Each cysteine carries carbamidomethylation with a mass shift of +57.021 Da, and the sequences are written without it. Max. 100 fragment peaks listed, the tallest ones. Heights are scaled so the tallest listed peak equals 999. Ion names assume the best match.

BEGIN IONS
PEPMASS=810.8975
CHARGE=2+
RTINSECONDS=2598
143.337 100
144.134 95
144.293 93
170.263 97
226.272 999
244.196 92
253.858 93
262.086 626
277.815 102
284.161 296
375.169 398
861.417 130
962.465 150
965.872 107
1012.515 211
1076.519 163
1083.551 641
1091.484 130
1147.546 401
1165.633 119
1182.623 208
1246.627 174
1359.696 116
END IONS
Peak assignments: 262.086 -> b2 | 375.169 -> b3 | 861.417 -> y8 | 962.465 -> y9 | 1012.515 -> y10-CH4SO | 1076.519 -> y10 | 1083.551 -> y11-CH4SO | 1147.546 -> y11 | 1182.623 -> y12-CH4SO | 1246.627 -> y12 | 1359.696 -> y13
Ranked matches:
1. TCLVANTSNM(+15.99)PVAAR - 0.90
Modified residues: oxidation on M10
Precursor mass error: +2.8 ppm
Matched intensity: 58%
Source protein: H(+)-transporting two-sector ATPase (CHLRE_10g461050v5, A8I164)
Protein positions: 303-317
Species: Chlamydomonas reinhardtii
Observed mass: 1619.780 Da
Residues whose order the peaks leave open: T1-C2, S8-R15

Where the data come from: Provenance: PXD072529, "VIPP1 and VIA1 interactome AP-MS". The study's record names Synechocystis sp. PCC 6803 and Chlamydomonas reinhardtii. Sample details: extract: co-immunoprecipitation eluate, in-gel trypsin digest. Cleaved with trypsin. The peptide ions were fragmented by HCD.